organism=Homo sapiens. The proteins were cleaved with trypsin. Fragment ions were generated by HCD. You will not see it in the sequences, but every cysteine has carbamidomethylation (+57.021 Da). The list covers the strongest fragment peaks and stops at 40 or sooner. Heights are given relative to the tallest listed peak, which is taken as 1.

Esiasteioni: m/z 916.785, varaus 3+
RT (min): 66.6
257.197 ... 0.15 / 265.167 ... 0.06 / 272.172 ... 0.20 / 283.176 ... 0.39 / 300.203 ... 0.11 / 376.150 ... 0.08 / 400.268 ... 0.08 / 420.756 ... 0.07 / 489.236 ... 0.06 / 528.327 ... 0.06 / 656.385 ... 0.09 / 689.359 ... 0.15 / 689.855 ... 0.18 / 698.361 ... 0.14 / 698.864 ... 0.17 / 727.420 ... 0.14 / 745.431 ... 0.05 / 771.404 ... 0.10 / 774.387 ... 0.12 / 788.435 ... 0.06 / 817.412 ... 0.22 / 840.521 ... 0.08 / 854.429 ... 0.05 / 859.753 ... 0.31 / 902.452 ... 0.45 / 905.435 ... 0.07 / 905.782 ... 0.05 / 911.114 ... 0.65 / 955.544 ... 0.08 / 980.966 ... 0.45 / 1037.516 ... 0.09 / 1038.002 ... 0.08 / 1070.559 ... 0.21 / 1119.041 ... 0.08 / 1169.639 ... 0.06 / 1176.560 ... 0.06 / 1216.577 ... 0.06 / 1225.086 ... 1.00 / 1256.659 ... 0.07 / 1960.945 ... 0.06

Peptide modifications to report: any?
Yes. Modification entry: carbamylation on the N-terminus.

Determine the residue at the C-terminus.
R, arginine.

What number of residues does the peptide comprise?
23 residues.

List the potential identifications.
(carb)-KKPDYLPYAEDESVDDLAQQKPR, 99%

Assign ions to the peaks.
y_2 272.172, b_2-NH3 283.176, b_2 300.203, internal PDY 376.150, y_3 400.268, y_7(2+) 420.756, internal PDYL 489.236, y_4 528.327, y_5 656.385, y_6 727.420, b_6-NH3 771.404, b_6 788.435, y_7 840.521, y_22(3+) 859.753, precursor-NH3(3+) 911.114, y_8 955.544, y_17(2+) 980.966, y_18(2+) 1037.516, b_18-H2O(2+) 1038.002, y_9 1070.559, y_19(2+) 1119.041, y_10 1169.639, y_20(2+) 1176.560, y_21-NH3(2+) 1216.577, y_21(2+) 1225.086, y_11 1256.659, y_17 1960.945